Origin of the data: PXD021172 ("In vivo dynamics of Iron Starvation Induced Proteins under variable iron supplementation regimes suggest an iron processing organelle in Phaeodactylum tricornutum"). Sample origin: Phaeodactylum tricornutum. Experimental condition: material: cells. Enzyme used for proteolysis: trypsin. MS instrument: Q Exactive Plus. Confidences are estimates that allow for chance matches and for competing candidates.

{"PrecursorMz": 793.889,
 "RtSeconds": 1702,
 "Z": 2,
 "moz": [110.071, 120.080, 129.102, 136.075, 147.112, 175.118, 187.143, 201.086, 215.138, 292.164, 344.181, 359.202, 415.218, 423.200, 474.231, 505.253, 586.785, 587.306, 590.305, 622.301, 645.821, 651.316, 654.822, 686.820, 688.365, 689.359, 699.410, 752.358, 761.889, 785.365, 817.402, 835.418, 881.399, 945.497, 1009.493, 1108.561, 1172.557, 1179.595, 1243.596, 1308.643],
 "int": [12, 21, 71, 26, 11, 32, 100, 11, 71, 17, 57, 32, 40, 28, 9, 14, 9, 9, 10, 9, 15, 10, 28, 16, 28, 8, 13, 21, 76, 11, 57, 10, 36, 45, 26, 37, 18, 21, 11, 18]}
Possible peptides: {"TLEAYKETIDTM(ox)R": "99%"}
Explained intensity: 84%; Backbone bonds with an ion: 9 of 12; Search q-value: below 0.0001; From protein: Ribulose-phosphate 3-epimerase (Rpe, B7FRG3); Protein's organism: Phaeodactylum tricornutum; Measured neutral mass: 1585.763 Da; Order not fixed by the main ion series: T1-L2, I9-D10, T11-M12
Fragment annotation: Y immonium 136.075, y1 175.118, a2 187.143, int. EA 201.086, b2 215.138, int. YK 292.164, b3 344.181, y3-CH4SO 359.202, b4 415.218, y3 423.200, y4-CH4SO 474.231, y8++ 505.253, y9++ 586.785, y10-CH4SO++ 590.305, y10++ 622.301, y5 651.316, y11-CH4SO++ 654.822, y11++ 686.820, b6-H2O 688.365, y6 752.358, precursor-CH4SO++ 761.889, b7-H2O 817.402, b7 835.418, y7 881.399, y8-CH4SO 945.497, y8 1009.493, y9-CH4SO 1108.561, y9 1172.557, y10-CH4SO 1179.595, y10 1243.596, y11-CH4SO 1308.643